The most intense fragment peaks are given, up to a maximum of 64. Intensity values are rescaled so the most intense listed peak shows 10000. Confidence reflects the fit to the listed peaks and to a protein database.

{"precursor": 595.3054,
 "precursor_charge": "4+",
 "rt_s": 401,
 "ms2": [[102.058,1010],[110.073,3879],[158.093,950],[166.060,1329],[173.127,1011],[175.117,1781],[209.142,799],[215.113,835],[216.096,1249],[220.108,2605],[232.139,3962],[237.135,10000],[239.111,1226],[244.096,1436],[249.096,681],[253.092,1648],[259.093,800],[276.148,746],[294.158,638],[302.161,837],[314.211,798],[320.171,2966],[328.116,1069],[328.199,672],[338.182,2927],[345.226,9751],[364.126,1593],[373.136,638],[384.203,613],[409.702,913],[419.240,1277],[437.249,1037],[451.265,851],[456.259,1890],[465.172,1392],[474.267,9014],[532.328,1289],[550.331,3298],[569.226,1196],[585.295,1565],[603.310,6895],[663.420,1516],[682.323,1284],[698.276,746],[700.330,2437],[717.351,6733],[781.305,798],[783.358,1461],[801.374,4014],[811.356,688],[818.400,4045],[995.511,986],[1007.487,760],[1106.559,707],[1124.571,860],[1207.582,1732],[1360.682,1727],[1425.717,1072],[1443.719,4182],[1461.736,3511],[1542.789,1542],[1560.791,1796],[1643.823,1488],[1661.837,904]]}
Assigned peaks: y1 175.12, y2 232.14, y3 345.23, y4 474.27, y5 603.31, y5++ 302.16, y6 717.35, y7 818.40, y7++ 409.70, y12++ 700.33, b2 237.14, b3 338.18, b4 437.25, b5 550.33, b6 663.42, b12 1360.68, b13 1461.74, b14 1560.79, b15 1661.84, y1-NH3 158.09, y2-NH3 215.11, y3-NH3 328.20, y4-H2O 456.26, y5-H2O 585.30, y7-NH3 801.37, b3-H2O 320.17, b4-H2O 419.24, b5-H2O 532.33, b13-H2O 1443.72, b14-H2O 1542.79, b15-H2O 1643.82, a2 209.14, TN internal 216.10, HD internal 253.09, EE internal 259.09, NEE internal 373.14, HTVL internal 451.27, imm H 110.07
ID: VHTVLISTQHDETVTNEEIGR (99%)
Formula: C100H164N30O37
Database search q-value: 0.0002
Neutral mass: 2377.192 Da
Order taken from the database: V1-H2, S7-Q9, H10-E12

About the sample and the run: The sample: organism: Physcomitrella patens. Protein digestion was performed with trypsin. Recorded on TripleTOF 5600.